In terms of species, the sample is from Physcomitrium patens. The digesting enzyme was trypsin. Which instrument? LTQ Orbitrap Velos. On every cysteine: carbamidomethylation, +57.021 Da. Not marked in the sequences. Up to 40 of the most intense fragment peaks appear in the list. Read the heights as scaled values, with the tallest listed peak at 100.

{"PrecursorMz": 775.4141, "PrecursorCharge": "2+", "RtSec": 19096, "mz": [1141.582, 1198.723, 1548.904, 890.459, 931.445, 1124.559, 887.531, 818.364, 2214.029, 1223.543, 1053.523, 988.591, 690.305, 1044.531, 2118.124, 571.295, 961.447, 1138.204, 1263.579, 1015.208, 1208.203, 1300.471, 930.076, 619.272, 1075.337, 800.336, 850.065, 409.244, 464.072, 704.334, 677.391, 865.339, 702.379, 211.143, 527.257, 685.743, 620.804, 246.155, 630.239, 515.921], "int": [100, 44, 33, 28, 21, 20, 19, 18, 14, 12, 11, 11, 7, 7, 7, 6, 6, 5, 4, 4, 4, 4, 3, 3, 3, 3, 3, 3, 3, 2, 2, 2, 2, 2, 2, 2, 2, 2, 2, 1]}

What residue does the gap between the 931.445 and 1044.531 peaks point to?
Measured gap 113.086 versus residue mass 113.084: a match to leucine or isoleucine (L/I).

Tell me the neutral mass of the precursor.
1548.814 Da [(m/z − 1.00728) × 2].

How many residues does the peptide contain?
14 residues long.

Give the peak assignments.
y10 = 1141.582; y8 = 931.445; y10-NH3 = 1124.559; y7 = 818.364; y6 = 690.305; y9 = 1044.531; y10^2+ = 571.295; y5 = 619.272; b4 = 409.244; LP internal = 211.143; y2 = 246.155

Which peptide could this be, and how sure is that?
[-17.0265]-QAILPLIQAEEDAR (0.99)

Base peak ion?
m/z 1141.582 is due to y10, that is, the last 10 residues (PLIQAEEDAR), charge 1+.

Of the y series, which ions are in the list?
y2, y5, y6, y7, y8, y9 and y10.

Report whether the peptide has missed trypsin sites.
Count: 0.

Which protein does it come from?
NADH dehydrogenase [ubiquinone] 1 alpha subcomplex subunit 13 (LOC112293842, A9TJ51), residues 83 to 96; it is shared, with other genes numbering 1.